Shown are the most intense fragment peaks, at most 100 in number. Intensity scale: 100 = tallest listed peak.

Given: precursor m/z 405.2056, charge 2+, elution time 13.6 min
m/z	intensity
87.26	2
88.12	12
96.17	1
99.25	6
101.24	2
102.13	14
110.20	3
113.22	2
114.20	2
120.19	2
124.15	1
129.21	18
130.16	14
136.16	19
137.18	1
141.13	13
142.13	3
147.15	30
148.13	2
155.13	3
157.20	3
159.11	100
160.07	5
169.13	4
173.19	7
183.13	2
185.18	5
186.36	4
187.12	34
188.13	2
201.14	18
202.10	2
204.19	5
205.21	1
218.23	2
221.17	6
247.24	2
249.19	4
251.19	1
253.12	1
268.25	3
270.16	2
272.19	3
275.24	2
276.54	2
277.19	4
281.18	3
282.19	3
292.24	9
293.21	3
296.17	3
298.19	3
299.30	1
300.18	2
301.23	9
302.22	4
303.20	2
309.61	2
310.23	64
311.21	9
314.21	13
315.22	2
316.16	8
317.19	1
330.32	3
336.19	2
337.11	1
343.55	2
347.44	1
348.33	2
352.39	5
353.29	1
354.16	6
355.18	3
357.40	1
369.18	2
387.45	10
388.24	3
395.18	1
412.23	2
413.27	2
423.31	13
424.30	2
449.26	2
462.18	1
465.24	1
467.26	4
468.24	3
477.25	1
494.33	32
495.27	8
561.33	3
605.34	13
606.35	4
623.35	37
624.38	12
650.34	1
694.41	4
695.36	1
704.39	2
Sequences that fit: {"DAEAIYK": "99%"}
Error: -0.0 ppm; Matched intensity: 60%; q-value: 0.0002; Protein match: Uncharacterized protein (Ccel_3182, B8I0E6); Location: 48-54; Measured neutral mass: 808.397 Da; Order taken from the database: none
Assignments: 88.12 a1, 129.21 y1-18, 136.16 Y immonium, 147.15 y1, 159.11 a2, 169.13 b2-18, 187.12 b2, 292.24 y2-18, 298.19 b3-18, 310.23 y2, 316.16 b3, 369.18 b4-18, 423.31 y3, 424.30 y3 iso1, 494.33 y4, 495.27 y4 iso1, 605.34 y5-18, 623.35 y5, 624.38 y5 iso1, 694.41 y6, 695.36 y6 iso1

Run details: The digestion used trypsin. The fragmentation method was HCD, and the measurements were made on LTQ Orbitrap Elite. Fragment m/z values are accurate only to about 0.5.